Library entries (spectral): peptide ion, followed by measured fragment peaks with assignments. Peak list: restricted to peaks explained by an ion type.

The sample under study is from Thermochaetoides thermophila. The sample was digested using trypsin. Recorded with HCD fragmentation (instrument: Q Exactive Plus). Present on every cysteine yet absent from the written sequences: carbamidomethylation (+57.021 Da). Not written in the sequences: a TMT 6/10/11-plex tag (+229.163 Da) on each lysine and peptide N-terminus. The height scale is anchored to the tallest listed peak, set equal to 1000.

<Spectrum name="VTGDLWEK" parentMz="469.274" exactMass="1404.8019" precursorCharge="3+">
<mass_to_charge>602.3334 505.3170 159.0912 376.2746 715.4175 487.3064 691.3966 230.1696 329.2375 687.4220 337.6882 430.2849 901.4901 244.1567 301.2431 451.2509 873.4994</mass_to_charge>
<int>1000 594 580 365 347 146 121 96 64 62 57 34 27 27 24 18 15</int>
<assignment>"b4" "y2" "imm(W)" "y1" "b5" "b3" "y3" "intact tag" "b1" "a5" "y3-NH3²⁺" "b2" "b6" "y2-H2O²⁺" "a1" "y5-H2O²⁺" "a6"</assignment>
</Spectrum>
Probability correct: 99%

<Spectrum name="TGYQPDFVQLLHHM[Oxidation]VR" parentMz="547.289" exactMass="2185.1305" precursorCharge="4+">
<mass_to_charge>551.3016 388.2382 136.0754 679.3604 523.3068 120.0805 754.3934 213.0866 631.3412 695.3395 722.3956 360.1538 558.2808 985.5662 648.3547 494.2823 744.4259 230.1694 175.1188 574.8209 101.0707 921.5133 808.4296 857.5125</mass_to_charge>
<int>1000 703 469 422 410 323 319 300 243 237 232 228 210 198 191 185 182 158 153 147 130 129 125 122</int>
<assignment>"b3" "b2" "imm(Y)" "b4" "a3" "imm(F)" "y12²⁺" "int(PD)" "y5-CH4SO" "y5" "y12-CH4SO²⁺" "int(PDF)" "y4" "y8-CH4SO" "y10²⁺" "y4-CH4SO" "y6-CH4SO" "intact tag" "y1" "y9²⁺" "imm(Q)" "y7" "y6" "y7-CH4SO"</assignment>
</Spectrum>
Probability correct: 99%

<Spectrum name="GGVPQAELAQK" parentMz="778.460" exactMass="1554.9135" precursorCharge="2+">
<mass_to_charge>1113.6436 443.2803 230.1695 415.2854 376.2747 344.2119 575.3688 688.4534 504.3328 888.5351 868.4728 1052.5959 981.5524 817.4977 1180.6571 739.4308 668.3904</mass_to_charge>
<int>1000 786 582 451 286 219 192 190 175 171 165 141 122 117 109 97 84</int>
<assignment>"y8" "b3" "intact tag" "a3" "y1" "b2" "y3" "y4" "y2" "y6" "b7" "b9" "b8" "y5" "b10" "b6" "b5"</assignment>
</Spectrum>
Probability correct: 99%

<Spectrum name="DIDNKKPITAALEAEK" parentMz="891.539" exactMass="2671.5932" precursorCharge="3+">
<mass_to_charge>701.4359 230.1695 376.2743 885.8707 701.1053 573.3073 1271.7345 928.0667 705.3957 1050.6426 985.1092 1049.1305 576.3529 700.7708 505.3163 1061.6079 345.1958 806.5060 818.4807 885.5349 889.5159 960.5544</mass_to_charge>
<int>1000 729 663 524 451 446 419 403 396 378 326 284 282 280 270 268 256 249 212 188 185 174</int>
<assignment>"b6²⁺" "intact tag" "y1" "p-H2O³⁺ M+1" "y13³⁺ M+1" "b3" "y10" "b11²⁺" "y4" "y13²⁺" "y12-NH3²⁺" "b13²⁺" "y3" "y13³⁺" "y2" "y8" "b1" "b8²⁺" "y5" "p-H2O³⁺" "y6" "y7"</assignment>
</Spectrum>
Probability correct: 99%

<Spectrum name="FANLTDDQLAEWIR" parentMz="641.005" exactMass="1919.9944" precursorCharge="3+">
<mass_to_charge>674.3599 562.3176 787.4448 603.3239 474.2813 776.4502 175.1186 1006.5033 1145.5566 1134.5608 891.4747 448.2747 898.4772 915.5032 159.0913 1030.5305 230.1698 231.0609 288.2023 377.2376 332.1083 120.0804</mass_to_charge>
<int>1000 885 417 307 237 226 212 209 187 184 183 159 152 140 139 129 113 89 88 84 78 74</int>
<assignment>"y5" "b3" "y6" "y4" "y3" "b5" "y1" "b7" "y9" "b8" "b6" "b2" "y7-NH3" "y7" "imm(W)" "y8" "intact tag" "int(DD)" "y2" "b1" "int(TDD)" "imm(F)"</assignment>
</Spectrum>
Probability correct: 99%